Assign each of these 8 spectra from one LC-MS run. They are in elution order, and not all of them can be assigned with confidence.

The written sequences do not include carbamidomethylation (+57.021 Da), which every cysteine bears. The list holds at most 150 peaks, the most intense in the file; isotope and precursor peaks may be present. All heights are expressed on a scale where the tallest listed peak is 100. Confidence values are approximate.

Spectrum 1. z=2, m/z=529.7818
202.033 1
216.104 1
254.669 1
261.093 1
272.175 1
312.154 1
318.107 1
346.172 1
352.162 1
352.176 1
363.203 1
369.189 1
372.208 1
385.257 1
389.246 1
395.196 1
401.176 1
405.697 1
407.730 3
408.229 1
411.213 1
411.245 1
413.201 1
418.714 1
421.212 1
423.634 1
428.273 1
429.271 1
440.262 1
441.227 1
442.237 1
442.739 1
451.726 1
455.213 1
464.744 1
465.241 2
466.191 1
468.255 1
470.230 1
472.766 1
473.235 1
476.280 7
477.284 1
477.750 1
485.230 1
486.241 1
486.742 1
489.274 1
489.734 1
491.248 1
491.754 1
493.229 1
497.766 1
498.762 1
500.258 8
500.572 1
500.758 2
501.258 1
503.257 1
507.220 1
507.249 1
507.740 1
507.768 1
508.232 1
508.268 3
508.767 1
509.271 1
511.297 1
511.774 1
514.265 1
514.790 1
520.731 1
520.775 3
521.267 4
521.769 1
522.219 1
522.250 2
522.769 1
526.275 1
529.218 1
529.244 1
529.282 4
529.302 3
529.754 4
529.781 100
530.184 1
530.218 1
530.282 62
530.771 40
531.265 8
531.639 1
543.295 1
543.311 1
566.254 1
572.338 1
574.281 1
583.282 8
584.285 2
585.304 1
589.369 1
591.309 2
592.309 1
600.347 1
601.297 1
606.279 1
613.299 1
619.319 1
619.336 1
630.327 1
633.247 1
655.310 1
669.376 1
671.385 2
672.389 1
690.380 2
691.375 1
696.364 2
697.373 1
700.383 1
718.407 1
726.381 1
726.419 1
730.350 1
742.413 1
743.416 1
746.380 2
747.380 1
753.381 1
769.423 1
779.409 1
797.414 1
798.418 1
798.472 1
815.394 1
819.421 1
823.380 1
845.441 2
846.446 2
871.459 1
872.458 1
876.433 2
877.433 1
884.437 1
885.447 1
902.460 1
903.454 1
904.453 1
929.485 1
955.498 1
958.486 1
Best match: [+26.0157]-RGEVDITSR
Est. probability: 0.80
Runners-up: none found
Interpreted peaks:
y3-17	346.172
b3-17	352.162
y3	363.203
b3	369.189
a4	440.262
b4	468.255
y4	476.280
y4 isotope	477.284
p-18(2+)	520.775
p-17(2+)	521.267
p-17(2+) isotope	521.769
p(2+)	529.781
p(2+) isotope	530.282
b5-17	566.254
y5-17	574.281
b5	583.282
b5 isotope	584.285
y5	591.309
y5 isotope	592.309
y6	690.380
b6	696.364
b6 isotope	697.373
a7	769.423
b7-18	779.409
b7	797.414
b7 isotope	798.418
y7	819.421
y8	876.433
y8 isotope	877.433
b8	884.437
b8 isotope	885.447

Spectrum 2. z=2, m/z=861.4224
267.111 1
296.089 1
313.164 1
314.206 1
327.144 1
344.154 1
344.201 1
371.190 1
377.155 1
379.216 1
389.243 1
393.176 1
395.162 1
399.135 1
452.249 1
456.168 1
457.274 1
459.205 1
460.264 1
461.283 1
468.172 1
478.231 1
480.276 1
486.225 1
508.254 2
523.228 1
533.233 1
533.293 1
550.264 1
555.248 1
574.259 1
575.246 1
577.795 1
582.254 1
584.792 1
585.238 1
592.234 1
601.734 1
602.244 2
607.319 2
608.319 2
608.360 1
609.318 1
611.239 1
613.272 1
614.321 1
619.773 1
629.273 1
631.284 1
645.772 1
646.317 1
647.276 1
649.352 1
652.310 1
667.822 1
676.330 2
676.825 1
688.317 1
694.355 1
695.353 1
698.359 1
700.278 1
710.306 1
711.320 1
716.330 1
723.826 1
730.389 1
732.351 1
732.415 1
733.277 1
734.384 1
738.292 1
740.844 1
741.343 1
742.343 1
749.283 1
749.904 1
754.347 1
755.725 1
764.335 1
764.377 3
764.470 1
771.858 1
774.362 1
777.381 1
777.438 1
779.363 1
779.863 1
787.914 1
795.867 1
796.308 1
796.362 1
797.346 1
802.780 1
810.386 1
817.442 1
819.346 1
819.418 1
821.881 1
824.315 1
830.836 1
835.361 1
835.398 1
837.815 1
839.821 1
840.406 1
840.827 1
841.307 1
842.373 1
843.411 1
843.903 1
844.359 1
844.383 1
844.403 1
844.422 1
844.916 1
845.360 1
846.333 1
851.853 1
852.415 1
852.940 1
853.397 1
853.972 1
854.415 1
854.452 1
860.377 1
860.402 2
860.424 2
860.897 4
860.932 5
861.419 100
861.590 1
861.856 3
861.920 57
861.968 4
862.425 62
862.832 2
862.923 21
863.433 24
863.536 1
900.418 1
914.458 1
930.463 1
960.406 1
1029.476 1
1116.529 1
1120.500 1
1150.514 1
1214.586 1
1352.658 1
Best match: IQEHVSTYN[+0.9840]NSSTIK
Est. probability: 0.95
Runners-up: none found
Interpreted peaks:
b3	371.190
b4	508.254
b5	607.319
b5 isotope	608.319
b5 2nd isotope	609.318
b11-17(2+)	629.273
y6	649.352
y12-17(2+)	667.822
y12(2+)	676.330
b6	694.355
y13(2+)	740.844
y7	764.377
b7-18	777.381
b14-18(2+)	779.363
b14-18(2+) isotope	779.863
y14-18(2+)	795.867
y14-18(2+) isotope	796.362
p-18(2+)	852.415
p(2+)	861.419
p(2+) isotope	861.920
p(2+) 2nd isotope	862.425
p(2+) 3rd isotope	862.923
y11	1214.586

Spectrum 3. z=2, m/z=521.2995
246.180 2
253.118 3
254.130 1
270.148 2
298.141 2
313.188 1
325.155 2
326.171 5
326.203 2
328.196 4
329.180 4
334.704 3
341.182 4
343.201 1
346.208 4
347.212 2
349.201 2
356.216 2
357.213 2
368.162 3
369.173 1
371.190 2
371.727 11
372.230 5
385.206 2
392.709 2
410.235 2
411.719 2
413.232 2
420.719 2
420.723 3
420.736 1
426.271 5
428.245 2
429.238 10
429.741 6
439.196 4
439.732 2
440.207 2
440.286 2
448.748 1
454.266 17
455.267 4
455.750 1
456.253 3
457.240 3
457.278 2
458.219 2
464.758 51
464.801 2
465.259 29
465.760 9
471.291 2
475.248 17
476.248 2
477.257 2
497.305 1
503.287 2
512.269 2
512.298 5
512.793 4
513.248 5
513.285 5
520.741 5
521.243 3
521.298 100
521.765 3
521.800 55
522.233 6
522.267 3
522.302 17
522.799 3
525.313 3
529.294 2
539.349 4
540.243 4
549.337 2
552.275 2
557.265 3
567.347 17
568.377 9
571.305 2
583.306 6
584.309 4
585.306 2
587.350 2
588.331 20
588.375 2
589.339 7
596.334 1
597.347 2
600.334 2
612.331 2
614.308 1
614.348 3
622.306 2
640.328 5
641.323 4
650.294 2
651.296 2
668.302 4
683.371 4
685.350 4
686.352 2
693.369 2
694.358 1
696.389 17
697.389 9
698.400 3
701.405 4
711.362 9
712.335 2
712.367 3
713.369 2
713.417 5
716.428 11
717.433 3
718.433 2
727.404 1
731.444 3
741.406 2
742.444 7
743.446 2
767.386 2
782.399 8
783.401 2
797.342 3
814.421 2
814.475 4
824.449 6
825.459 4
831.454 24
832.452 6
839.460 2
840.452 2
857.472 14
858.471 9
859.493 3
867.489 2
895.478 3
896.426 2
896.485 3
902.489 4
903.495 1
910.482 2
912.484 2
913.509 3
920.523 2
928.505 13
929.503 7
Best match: unassigned

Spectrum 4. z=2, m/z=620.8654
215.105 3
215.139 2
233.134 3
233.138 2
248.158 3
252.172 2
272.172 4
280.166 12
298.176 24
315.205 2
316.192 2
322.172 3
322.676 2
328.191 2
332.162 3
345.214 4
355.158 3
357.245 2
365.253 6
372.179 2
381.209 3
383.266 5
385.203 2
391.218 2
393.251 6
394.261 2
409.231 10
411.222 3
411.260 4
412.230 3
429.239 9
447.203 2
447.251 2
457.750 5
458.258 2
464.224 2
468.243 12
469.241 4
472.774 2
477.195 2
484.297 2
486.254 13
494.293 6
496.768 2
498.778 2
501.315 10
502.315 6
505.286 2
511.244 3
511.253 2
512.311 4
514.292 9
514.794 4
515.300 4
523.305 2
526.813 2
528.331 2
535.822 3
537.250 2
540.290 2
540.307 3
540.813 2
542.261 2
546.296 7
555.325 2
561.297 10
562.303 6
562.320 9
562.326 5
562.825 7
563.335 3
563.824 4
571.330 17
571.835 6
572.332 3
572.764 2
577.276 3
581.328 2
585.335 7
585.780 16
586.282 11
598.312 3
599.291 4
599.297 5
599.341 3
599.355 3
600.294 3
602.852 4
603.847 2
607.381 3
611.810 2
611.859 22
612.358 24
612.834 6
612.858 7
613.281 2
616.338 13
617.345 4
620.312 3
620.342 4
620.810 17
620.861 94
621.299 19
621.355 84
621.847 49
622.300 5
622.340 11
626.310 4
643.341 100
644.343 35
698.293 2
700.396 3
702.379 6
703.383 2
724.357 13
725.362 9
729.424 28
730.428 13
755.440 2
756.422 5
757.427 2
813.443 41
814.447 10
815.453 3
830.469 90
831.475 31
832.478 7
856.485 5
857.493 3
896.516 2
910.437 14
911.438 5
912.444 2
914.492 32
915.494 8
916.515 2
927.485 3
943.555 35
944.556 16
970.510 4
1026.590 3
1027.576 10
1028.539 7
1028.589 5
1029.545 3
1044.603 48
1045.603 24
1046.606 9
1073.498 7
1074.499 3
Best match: [+26.0157]-VATITIDRPTK
Est. probability: 0.40
Runners-up: none found
Interpreted peaks:
internal TI	215.139
y2	248.158
b3-18	280.166
b3	298.176
y3-17	328.191
y3	345.214
a4	383.266
b4-18	393.251
b4	411.260
b5-18	494.293
y4	501.315
y4 isotope	502.315
b5	512.311
y9-17(2+)	514.292
y9-17(2+) isotope	514.794
y9-17(2+) 2nd isotope	515.300
b6-18	607.381
p-18(2+)	611.859
p-17(2+)	612.358
p-17(2+) isotope	612.858
y5	616.338
y5 isotope	617.345
p(2+)	620.861
y6	729.424
y6 isotope	730.428
y7-17	813.443
y7-17 isotope	814.447
y7-17 2nd isotope	815.453
y7	830.469
y7 isotope	831.475
y7 2nd isotope	832.478
b8	896.516
y8	943.555
y8 isotope	944.556
y9-18	1026.590
y9-17	1027.576
y9	1044.603
y9 isotope	1045.603
y9 2nd isotope	1046.606

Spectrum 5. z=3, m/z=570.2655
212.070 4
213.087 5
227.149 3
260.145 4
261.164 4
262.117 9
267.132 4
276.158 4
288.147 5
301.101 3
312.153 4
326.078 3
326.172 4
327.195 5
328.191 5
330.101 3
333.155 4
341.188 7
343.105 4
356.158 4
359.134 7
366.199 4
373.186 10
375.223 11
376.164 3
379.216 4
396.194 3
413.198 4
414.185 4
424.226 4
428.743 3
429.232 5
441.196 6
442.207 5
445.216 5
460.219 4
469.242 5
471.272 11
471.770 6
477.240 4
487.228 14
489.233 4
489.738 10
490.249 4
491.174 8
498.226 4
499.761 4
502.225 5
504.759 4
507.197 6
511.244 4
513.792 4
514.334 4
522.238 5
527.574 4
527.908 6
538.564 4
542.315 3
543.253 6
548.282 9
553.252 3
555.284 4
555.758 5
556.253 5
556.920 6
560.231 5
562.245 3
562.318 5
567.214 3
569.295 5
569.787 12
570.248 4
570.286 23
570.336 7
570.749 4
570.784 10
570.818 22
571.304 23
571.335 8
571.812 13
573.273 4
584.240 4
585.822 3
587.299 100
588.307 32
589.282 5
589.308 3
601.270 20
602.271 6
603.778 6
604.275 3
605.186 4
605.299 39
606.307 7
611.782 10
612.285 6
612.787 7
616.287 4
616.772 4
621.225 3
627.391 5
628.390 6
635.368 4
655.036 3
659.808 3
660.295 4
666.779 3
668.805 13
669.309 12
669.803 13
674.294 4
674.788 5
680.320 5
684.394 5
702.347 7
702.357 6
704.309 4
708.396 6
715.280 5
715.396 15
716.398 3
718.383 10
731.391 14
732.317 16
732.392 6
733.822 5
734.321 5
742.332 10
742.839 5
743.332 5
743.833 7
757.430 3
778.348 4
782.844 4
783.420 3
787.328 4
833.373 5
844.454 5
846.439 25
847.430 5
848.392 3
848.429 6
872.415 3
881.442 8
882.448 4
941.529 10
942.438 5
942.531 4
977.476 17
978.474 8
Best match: [+26.0157]-QAFNNMMMKPDVEK
Est. probability: 0.85
Runners-up: none found
Interpreted peaks:
y2	276.158
internal PDV	312.153
internal AFN	333.155
b3-17	356.158
b3	373.186
y3	375.223
internal PDVE	441.196
b4	487.228
y4	490.249
internal NNMM	491.174
internal FNNM	507.197
a5	573.273
b5-17	584.240
y5	587.299
y5 isotope	588.307
y5 2nd isotope	589.308
b5	601.270
b5 isotope	602.271
y10(2+)	611.782
y10(2+) isotope	612.285
y10(2+) 2nd isotope	612.787
y11-17(2+)	660.295
y11(2+)	668.805
y11(2+) isotope	669.309
b6-17	715.280
y6	715.396
y6 isotope	716.398
b6	732.317
y12-17(2+)	733.822
y12-17(2+) isotope	734.321
y12(2+)	742.332
y12(2+) isotope	742.839
y7	846.439
y8	977.476
y8 isotope	978.474

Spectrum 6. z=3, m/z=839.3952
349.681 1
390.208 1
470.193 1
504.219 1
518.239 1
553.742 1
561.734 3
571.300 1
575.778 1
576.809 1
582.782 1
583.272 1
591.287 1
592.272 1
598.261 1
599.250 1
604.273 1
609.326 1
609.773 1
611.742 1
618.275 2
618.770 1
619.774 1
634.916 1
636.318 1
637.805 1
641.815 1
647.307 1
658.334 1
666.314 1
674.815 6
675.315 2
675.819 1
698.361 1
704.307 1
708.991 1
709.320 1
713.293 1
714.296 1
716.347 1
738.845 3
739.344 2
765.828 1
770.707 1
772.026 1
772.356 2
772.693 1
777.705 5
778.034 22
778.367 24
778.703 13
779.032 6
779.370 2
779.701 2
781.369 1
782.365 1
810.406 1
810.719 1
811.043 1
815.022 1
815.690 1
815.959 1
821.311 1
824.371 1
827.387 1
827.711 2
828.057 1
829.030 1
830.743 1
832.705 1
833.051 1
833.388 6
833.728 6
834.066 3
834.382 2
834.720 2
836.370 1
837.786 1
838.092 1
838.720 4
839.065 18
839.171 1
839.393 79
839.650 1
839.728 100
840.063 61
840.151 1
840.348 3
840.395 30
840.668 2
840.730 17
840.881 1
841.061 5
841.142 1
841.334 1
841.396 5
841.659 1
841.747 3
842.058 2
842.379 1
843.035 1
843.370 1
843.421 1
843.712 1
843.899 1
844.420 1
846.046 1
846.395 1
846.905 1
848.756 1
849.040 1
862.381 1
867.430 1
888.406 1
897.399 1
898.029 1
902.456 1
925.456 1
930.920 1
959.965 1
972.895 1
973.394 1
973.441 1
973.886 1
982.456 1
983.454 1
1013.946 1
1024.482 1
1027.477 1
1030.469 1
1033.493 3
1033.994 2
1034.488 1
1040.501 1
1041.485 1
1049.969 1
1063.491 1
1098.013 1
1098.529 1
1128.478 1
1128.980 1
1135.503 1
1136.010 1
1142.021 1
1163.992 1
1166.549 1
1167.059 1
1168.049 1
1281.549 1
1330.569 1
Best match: SPHEFDAGGHSLLQN[+0.9840]TTNFDISK
Est. probability: 0.70
Runners-up: SPHEFDAGGHSLLQNTTN[+0.9840]FDISK (prob. 0.25)
The site of the modification is ambiguous.
Interpreted peaks (first sequence):
b11(2+)	561.734
y10-18(2+)	575.778
b5	598.261
y5	609.326
b12(2+)	618.275
b13(2+)	674.815
b13(2+) isotope	675.315
b13(2+) 2nd isotope	675.819
b6	713.293
b14(2+)	738.845
b14(2+) isotope	739.344
y21(3+)	778.034
y21(3+) isotope	778.367
y21(3+) 2nd isotope	778.703
y21(3+) 3rd isotope	779.032
p-18(3+)	833.388
p-18(3+) isotope	833.728
p-18(3+) 2nd isotope	834.066
p(3+)	839.393
p(3+) isotope	839.728
p(3+) 2nd isotope	840.063
p(3+) 3rd isotope	840.395
b8	841.334
b17-18(2+)	888.406
b17(2+)	897.399
y17(2+)	902.456
y8	925.456
y18(2+)	959.965
y19-18(2+)	1024.482
y19(2+)	1033.493
y19(2+) isotope	1033.994
y19(2+) 2nd isotope	1034.488
y9	1040.501
y20(2+)	1098.013
b21(2+)	1142.021
y21(2+)	1166.549
y21(2+) isotope	1167.059

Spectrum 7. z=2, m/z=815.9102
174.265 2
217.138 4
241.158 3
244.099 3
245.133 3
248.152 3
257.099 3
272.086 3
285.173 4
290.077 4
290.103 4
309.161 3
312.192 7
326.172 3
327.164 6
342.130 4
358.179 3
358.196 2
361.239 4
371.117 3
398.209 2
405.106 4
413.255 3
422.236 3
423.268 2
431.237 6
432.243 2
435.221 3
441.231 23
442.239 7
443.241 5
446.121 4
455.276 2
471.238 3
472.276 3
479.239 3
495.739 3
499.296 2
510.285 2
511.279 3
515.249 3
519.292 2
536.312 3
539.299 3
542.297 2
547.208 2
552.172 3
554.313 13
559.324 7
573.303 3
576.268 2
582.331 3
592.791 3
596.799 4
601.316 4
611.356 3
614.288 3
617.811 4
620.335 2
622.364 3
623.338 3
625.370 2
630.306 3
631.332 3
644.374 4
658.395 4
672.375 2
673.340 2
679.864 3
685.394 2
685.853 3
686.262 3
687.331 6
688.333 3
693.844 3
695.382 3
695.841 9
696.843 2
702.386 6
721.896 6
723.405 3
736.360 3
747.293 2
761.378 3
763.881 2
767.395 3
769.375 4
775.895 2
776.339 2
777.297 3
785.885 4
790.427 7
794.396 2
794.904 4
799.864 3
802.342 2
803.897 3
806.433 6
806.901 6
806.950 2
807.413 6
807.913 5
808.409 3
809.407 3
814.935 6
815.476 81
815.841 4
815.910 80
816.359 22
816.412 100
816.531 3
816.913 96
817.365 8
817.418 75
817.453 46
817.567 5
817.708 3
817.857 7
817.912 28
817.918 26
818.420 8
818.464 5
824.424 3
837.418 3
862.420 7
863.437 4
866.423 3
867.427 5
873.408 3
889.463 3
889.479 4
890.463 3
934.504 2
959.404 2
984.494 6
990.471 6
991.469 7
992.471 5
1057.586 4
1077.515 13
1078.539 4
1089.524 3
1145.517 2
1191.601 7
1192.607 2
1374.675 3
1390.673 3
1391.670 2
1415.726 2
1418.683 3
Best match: [+26.0157]-TIAELSQTMAQFHK
Est. probability: 0.85
Runners-up: none found
Interpreted peaks:
b2	241.158
b3	312.192
y3	431.237
y3 isotope	432.243
b4	441.231
b4 isotope	442.239
b4 2nd isotope	443.241
y8(2+)	495.739
b5-18	536.312
b5	554.313
b6-18	623.338
y12-17(2+)	687.331
y12(2+)	695.841
y6	761.378
p-18(2+)	806.901
p-17(2+)	807.413
p-17(2+) isotope	807.913
p-17(2+) 2nd isotope	808.409
p(2+)	815.910
p(2+) isotope	816.412
p(2+) 2nd isotope	816.913
p(2+) 3rd isotope	817.418
y7	862.420
y8	990.471
y8 isotope	991.469
y8 2nd isotope	992.471
y9	1077.515
y12	1390.673
y12 isotope	1391.670

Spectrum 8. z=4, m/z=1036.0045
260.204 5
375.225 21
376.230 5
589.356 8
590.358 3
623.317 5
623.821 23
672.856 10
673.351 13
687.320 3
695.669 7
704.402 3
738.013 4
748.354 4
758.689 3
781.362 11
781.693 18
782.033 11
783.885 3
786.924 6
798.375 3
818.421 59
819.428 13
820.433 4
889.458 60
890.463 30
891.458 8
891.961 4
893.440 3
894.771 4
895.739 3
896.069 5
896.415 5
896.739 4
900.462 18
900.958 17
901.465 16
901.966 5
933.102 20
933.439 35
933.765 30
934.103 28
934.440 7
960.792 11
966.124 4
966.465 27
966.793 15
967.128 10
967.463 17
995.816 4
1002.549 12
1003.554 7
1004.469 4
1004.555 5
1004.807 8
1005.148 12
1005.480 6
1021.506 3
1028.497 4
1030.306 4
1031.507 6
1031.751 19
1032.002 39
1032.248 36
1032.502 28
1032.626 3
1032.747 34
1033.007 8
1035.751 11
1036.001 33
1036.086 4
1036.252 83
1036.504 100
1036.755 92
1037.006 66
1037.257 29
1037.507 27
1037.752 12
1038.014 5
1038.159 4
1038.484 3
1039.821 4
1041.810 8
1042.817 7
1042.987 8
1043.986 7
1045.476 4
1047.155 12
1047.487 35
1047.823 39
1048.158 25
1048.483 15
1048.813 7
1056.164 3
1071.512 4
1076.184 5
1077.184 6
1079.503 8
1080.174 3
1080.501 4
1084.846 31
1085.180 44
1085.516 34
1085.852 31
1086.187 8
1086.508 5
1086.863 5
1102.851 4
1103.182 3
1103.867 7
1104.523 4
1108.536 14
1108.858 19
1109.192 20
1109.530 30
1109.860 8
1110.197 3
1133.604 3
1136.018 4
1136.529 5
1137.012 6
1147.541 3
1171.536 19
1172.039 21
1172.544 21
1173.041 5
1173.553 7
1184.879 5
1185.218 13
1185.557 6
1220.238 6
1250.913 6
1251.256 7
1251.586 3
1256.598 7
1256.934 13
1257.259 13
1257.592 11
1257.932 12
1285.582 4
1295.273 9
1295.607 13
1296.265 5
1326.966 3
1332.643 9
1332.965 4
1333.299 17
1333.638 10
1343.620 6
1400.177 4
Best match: TLRPYDDKGNLEYYQNNWAPMNIVNELAN[+0.9840]NTLDIK
Est. probability: 0.70
Runners-up: TLRPYDDKGNLEYYQNNWAPMNIVNELANN[+0.9840]TLDIK (prob. 0.15)
The site of the modification is ambiguous.
Interpreted peaks (first sequence):
y3	375.225
y3 isotope	376.230
y5	589.356
y5 isotope	590.358
y11(2+)	623.317
y12(2+)	672.856
b17(3+)	695.669
b19(3+)	781.362
b19(3+) isotope	781.693
b19(3+) 2nd isotope	782.033
y7	818.421
y7 isotope	819.428
y7 2nd isotope	820.433
y8	889.458
y8 isotope	890.463
y16(2+)	900.462
y16(2+) isotope	900.958
y16(2+) 2nd isotope	901.465
y16(2+) 3rd isotope	901.966
b23(3+)	933.102
b23(3+) isotope	933.439
b24(3+)	966.124
y9	1002.549
y9 isotope	1003.554
y9 2nd isotope	1004.555
b9-18	1028.497
p-18(4+)	1031.507
p-17(4+)	1031.751
p-17(4+) isotope	1032.002
p-17(4+) 2nd isotope	1032.248
p-17(4+) 3rd isotope	1032.502
p(4+)	1036.001
p(4+) isotope	1036.252
p(4+) 2nd isotope	1036.504
p(4+) 3rd isotope	1036.755
b17(2+)	1042.987
b26(3+)	1047.155
b26(3+) isotope	1047.487
b26(3+) 2nd isotope	1047.823
b26(3+) 3rd isotope	1048.158
b27(3+)	1084.846
b27(3+) isotope	1085.180
b27(3+) 2nd isotope	1085.516
b27(3+) 3rd isotope	1085.852
b28(3+)	1108.536
b18(2+)	1136.018
b18(2+) isotope	1136.529
b19(2+)	1171.536
b19(2+) isotope	1172.039
b19(2+) 2nd isotope	1172.544
b19(2+) 3rd isotope	1173.041
b30(3+)	1184.879
b30(3+) isotope	1185.218
b30(3+) 2nd isotope	1185.557
b11-17	1256.598
b11-17 isotope	1257.592
b21(2+)	1285.582

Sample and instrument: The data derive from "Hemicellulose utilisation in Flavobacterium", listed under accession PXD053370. Biological source: Flavobacterium sp. F52. Sample conditions: strain: DSM2064 (UW101); material: whole cells; medium: minimal A medium with xyloglucan. Digestion was done with trypsin. Mass spectrometer: Orbitrap Fusion.